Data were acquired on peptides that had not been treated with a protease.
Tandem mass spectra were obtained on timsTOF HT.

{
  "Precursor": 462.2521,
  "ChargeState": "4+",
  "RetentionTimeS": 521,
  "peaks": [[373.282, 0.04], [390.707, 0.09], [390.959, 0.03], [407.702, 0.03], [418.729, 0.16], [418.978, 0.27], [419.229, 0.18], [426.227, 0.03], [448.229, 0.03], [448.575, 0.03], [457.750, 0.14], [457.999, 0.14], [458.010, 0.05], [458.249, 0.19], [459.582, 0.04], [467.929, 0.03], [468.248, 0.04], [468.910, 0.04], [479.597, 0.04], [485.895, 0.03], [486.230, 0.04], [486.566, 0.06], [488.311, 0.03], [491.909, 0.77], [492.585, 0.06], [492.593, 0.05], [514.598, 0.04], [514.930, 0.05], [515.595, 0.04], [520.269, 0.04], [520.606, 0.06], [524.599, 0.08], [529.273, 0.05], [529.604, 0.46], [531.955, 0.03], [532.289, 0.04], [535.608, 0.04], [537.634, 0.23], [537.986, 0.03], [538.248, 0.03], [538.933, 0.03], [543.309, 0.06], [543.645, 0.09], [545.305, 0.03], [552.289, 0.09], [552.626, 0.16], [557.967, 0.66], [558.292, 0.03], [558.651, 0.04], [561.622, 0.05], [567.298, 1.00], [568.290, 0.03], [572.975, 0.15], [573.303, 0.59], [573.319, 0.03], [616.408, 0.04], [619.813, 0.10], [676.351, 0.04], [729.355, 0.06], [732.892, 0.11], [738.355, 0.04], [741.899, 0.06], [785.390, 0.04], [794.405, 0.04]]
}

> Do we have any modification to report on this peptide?
Modifications to report: none.

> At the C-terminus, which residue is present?
Lysine, i.e. K.

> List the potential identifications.
SMPRREGMERKDLLK, 0.99

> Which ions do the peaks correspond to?
- 373.282: y3
- 407.702: b7^2
- 457.750: prec-H2O^4
- 457.999: prec-NH3^4
- 458.249: prec-NH3^4 13C
- 488.311: y4
- 491.909: b12^3
- 529.273: ERKD internal
- 529.604: b13^3
- 543.309: y13^3
- 543.645: y13^3 13C
- 545.305: y9^2
- 567.298: b14^3
- 616.408: y5
- 785.390: b13-NH3^2

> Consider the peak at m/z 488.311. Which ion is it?
That peak, m/z 488.311, is y4: the last 4 residues (DLLK), charge 1+.

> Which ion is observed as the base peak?
Peak m/z 567.298 -> b14^3: the first 14 residues (SMPRREGMERKDLL), charge 3+.

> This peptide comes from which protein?
Malate dehydrogenase, cytoplasmic (Mdh1, P14152), residues 89 to 103.